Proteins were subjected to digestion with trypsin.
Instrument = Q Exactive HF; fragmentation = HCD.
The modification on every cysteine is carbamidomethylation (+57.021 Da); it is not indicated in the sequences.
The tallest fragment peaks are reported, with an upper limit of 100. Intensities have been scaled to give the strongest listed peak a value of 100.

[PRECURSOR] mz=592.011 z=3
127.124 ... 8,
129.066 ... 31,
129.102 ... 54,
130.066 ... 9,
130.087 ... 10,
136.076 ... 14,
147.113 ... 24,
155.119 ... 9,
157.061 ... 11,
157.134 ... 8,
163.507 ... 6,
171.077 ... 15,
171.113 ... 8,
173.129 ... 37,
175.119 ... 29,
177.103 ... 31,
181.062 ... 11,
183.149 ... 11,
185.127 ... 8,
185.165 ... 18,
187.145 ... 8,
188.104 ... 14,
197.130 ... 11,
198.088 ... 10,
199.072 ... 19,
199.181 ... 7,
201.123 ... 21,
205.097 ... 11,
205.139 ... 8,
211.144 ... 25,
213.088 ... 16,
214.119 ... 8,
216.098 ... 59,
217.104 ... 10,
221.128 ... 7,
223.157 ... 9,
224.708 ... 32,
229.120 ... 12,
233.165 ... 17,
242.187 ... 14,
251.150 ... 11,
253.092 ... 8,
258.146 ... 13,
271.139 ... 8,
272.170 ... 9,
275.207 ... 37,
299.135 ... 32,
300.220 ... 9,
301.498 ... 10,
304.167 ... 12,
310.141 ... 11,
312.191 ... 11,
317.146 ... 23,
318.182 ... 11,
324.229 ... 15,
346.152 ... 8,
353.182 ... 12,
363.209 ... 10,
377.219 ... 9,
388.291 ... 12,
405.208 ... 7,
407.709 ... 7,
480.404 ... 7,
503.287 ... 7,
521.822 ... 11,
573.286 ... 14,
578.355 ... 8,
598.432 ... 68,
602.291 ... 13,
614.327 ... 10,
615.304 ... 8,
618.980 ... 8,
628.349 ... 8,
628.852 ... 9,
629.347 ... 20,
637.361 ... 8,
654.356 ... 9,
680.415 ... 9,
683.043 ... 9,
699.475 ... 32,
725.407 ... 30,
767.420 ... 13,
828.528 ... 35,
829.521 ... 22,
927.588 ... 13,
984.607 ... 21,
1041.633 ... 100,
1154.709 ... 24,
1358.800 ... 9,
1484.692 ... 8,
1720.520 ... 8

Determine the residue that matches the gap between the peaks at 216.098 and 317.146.
Measured gap 101.048 versus residue mass 101.048: a match to threonine (T).

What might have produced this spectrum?
TNTVGFIGGVETPLIKK
Chance of being right: 99%

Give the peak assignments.
- y1-H2O, 129.102
- y1-NH3, 130.087
- y1, 147.113
- a2, 188.104
- b2-H2O, 198.088
- b2-NH3, 199.072
- internal GGV, 214.119
- b2, 216.098
- b2 iso1, 217.104
- internal TVG, 258.146
- y2, 275.207
- b3-H2O, 299.135
- internal VGF, 304.167
- internal TPL, 312.191
- b3, 317.146
- internal GFI, 318.182
- internal PLI, 324.229
- y3, 388.291
- y5, 598.432
- b6-H2O, 602.291
- y6, 699.475
- y7, 828.528
- y8, 927.588
- y9, 984.607
- y10, 1041.633
- y11, 1154.709
- y13, 1358.800